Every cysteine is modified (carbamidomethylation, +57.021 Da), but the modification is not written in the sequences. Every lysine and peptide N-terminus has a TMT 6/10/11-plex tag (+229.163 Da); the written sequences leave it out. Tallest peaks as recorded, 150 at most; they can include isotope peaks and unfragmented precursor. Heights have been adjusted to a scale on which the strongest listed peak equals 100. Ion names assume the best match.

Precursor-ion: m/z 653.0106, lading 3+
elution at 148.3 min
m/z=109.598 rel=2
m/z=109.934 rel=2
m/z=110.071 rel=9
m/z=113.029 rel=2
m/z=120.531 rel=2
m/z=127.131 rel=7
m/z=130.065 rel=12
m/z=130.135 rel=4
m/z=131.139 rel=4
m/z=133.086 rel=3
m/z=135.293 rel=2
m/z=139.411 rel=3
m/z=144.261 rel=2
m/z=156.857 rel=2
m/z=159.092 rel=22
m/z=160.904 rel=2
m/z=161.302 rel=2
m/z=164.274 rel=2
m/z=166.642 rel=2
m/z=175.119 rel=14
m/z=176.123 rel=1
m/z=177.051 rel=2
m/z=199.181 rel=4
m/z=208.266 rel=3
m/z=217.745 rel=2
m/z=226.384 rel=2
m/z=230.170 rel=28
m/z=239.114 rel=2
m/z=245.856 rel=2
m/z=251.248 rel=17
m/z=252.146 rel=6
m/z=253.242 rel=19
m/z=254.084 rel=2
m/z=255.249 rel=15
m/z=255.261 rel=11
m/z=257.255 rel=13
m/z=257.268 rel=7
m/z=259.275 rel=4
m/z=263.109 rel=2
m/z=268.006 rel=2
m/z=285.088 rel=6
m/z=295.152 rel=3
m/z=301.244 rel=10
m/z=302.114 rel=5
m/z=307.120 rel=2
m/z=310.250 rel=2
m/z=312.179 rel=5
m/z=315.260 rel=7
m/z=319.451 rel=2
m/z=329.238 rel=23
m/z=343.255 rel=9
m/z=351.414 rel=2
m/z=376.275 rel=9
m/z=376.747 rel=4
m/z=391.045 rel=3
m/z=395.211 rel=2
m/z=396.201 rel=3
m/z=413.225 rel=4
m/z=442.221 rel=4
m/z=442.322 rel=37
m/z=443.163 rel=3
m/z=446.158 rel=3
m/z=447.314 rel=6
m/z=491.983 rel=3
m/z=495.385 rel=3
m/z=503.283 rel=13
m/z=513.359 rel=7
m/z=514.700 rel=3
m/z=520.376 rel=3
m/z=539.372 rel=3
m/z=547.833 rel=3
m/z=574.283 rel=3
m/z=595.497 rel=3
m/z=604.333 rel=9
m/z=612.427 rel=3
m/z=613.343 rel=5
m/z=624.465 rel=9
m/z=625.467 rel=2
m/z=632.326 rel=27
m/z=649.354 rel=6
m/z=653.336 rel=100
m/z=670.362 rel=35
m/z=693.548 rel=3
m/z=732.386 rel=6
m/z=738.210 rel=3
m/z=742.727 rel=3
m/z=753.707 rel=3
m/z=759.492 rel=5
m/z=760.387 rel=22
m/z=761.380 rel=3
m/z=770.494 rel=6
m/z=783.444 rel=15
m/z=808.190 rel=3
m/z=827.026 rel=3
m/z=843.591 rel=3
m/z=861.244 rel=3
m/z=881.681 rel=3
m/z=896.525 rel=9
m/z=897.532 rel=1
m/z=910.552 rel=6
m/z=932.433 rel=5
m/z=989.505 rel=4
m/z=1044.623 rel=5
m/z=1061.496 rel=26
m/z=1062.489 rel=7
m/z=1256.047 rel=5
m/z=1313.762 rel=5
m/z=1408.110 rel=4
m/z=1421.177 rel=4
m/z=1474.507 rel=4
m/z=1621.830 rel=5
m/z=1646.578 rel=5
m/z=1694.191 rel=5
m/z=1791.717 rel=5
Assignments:
- imm(H), 110.071
- reporter, 127.131
- reporter, 130.135
- reporter, 131.139
- imm(W), 159.092
- y1+, 175.119
- y1+ 13C, 176.123
- cleaved tag, 230.170
- y2-NH3+, 295.152
- y2+, 312.179
- a1+, 315.260
- b1+, 343.255
- y3-H2O+, 395.211
- y3-NH3+, 396.201
- y3+, 413.225
- b2+, 503.283
- a3+, 604.333
- y5+, 613.343
- b3+, 632.326
- y6+, 670.362
- a4+, 732.386
- b4+, 760.387
- y7+, 783.444
- y8+, 896.525
- y8+ 13C, 897.532
- b6+, 1061.496
Peptide candidates:
* ICEQWDILGSLTHR (confidence 0.99)
Calculated monoisotopic mass: 1956.0090 Da
Mass error: +0.5 ppm
Bond coverage: 11 of 13
Taxon: Cyprinodon variegatus
Measured neutral mass: 1956.010 Da

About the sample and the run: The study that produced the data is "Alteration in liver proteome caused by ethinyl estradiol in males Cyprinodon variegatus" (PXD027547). The sample is from Cyprinodon variegatus. Digestion of the proteins employed trypsin. Spectrometer: LTQ Orbitrap Elite.